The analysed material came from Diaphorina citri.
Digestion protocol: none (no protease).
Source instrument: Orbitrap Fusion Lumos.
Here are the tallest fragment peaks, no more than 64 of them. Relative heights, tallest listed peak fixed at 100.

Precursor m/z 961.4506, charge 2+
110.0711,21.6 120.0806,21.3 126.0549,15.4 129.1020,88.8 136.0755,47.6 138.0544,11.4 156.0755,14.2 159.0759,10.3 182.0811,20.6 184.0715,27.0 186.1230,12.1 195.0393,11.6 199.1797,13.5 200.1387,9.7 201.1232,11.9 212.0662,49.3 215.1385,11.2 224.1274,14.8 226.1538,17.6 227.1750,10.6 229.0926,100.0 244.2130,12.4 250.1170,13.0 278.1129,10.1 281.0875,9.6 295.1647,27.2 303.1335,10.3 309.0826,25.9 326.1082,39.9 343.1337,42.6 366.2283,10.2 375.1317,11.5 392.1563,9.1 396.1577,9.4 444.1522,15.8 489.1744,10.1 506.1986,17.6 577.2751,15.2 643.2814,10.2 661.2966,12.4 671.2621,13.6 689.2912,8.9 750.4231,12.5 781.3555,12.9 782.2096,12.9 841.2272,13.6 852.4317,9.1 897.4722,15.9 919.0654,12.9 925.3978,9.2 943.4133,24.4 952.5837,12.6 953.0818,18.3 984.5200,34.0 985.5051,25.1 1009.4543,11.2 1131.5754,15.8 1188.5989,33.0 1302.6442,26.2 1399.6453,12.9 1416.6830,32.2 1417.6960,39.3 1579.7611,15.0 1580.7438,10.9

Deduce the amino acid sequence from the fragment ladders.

Precursor m/z 961.4506 at 2+ works out to 1920.887 Da neutral mass.

Reading the y ions from the C-terminus, with water plus a proton (19.018) as the start:
y1 182.0811: +163.0633 = Y
y2 295.1647: +113.0836 = L/I
y? 750.4231: +455.2584 = a gap (residues unknown)
y? 897.4722: +147.0491 = F
y? 984.5200: +87.0478 = S
y? 1131.5754: +147.0554 = F
y? 1188.5989: +57.0235 = G
y? 1302.6442: +114.0453 = N
y? 1416.6830: +114.0388 = N
y? 1579.7611: +163.0781 = Y
Step from the final y ion to the whole peptide (MH+): 342.13 = a gap (residues unknown)

b ladder as read from the N-terminus, with a proton (1.007) as the base:
b2 229.0926: +228.0853 = a gap that may be M + P, or N + N (this step gives no order)
b3 343.1337: +114.0411 = N
b4 506.1986: +163.0649 = Y

That gives [gap 228.0853]NYNNGFSF[gap 455.2584]LY; these steps do not settle the rest. Each L may be isoleucine.

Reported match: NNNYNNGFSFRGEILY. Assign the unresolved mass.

228.0853 Da is NN, whose residues add up to 228.086.
455.2584 Da is RGEI, whose residues add up to 455.249.
Its calculated mass is 1920.875 Da, and the precursor gives 1920.887.

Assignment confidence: very high, 99%
Peak labels:
- imm(F), 120.0806
- imm(Y), 136.0755
- y1, 182.0811
- int IL-CO, 199.1797
- b2-NH3, 212.0662
- int IL, 227.1750
- b2, 229.0926
- int NY-CO, 250.1170
- int NY, 278.1129
- y2, 295.1647
- b3-NH3, 326.1082
- b3, 343.1337
- int NNY, 392.1563
- b4-NH3, 489.1744
- b4, 506.1986
- y6, 750.4231
- y7, 897.4722
- y8, 984.5200
- y9, 1131.5754
- y10, 1188.5989
- y11, 1302.6442
- y12-NH3, 1399.6453
- y12, 1416.6830
- y12 M+1, 1417.6960
- y13, 1579.7611